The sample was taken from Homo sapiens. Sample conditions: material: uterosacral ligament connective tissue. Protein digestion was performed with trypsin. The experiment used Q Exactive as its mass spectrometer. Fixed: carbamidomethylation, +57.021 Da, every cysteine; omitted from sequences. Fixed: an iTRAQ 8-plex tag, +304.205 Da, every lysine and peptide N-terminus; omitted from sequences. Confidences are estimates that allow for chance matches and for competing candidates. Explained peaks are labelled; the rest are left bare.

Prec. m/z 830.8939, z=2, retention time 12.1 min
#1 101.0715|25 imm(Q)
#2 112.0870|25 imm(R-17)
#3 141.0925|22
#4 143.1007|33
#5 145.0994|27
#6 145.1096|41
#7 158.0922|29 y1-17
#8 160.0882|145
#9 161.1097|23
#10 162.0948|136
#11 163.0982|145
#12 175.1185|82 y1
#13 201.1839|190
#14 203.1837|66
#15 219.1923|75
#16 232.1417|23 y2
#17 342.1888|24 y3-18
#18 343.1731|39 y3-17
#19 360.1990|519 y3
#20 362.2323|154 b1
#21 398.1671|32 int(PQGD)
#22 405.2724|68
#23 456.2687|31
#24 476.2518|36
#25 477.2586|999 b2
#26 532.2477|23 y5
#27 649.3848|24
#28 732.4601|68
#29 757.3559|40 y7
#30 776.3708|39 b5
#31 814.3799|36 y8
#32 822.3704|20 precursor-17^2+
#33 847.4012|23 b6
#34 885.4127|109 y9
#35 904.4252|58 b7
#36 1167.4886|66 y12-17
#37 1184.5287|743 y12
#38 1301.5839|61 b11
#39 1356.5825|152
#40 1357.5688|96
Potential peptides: {"GDP(+15.99)GEAGPQGDQGR": 0.70, "anything else": 0.30}